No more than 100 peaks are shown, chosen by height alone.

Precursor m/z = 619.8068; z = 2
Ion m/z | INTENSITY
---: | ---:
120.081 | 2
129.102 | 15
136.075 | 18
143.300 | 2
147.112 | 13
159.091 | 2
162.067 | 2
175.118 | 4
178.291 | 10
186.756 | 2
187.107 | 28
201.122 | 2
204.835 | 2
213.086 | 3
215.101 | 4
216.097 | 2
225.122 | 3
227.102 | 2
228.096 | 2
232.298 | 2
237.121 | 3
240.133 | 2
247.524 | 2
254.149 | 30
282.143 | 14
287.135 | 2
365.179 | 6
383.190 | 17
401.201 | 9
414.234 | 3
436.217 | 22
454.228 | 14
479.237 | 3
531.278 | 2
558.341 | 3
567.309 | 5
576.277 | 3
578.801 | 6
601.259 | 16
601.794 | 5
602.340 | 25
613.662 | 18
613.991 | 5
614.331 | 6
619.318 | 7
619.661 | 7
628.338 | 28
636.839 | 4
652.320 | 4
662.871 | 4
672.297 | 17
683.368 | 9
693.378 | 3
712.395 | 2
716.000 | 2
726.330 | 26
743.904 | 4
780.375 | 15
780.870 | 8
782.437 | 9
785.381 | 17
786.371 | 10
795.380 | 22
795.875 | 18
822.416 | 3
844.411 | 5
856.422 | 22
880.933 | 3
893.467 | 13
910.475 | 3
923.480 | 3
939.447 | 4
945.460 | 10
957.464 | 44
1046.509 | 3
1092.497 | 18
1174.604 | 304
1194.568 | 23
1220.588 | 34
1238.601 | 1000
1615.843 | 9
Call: LDPGAIM(ox)EQVK with a sodium ion in place of a proton (+21.982 Da); the site is not settled, 0.40
Marked peaks: y1 (147.112); y5 (672.297); y6 (785.381); y7 (856.422); b4 (383.190); b5 (454.228); b6 (567.309); b10 (1092.497); y1-18 (129.102); b4-18 (365.179); b5-18 (436.217); a2 (201.122); p (1238.601)

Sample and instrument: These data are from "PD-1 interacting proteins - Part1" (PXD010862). The sample material stems from Mus musculus. Proteins were proteolysed with trypsin. Run on Orbitrap Fusion Lumos. Peaks come from MaxQuant's processed lists, in which most multiply charged fragments are given as 1+.